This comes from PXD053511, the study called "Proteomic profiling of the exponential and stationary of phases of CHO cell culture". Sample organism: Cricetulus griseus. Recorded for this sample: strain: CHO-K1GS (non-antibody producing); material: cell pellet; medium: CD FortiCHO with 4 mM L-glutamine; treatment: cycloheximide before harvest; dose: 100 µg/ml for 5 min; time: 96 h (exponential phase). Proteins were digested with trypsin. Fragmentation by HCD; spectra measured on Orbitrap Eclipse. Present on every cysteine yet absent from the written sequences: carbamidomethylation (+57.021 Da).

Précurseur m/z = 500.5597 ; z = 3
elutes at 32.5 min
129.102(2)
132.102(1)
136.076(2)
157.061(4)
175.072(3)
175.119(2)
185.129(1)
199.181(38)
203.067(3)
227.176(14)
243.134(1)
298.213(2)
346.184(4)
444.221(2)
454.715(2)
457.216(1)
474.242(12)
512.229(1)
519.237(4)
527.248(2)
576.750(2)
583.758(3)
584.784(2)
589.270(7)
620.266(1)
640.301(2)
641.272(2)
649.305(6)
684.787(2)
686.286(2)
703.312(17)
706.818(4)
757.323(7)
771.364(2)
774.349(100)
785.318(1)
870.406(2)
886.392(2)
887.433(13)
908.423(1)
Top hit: SDEDREQIHEEL [90%]
Mods: none
Elemental formula: C60H94N18O27
Cleavages seen: 6 of 11
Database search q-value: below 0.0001
Species: Cricetulus griseus
Neutral mass: 1498.657 Da
Residues whose order the peaks leave open: D4-I8, H9-E10
Fragment matches:
mz,ion
132.102,y(1)+
175.072,a(2)+
203.067,b(2)+
243.134,y(2)-H2O+
527.248,y(4)+
584.784,y(9)++
620.266,b(10)++
640.301,y(10)-H2O++
649.305,y(10)++
684.787,b(11)++
706.818,y(11)++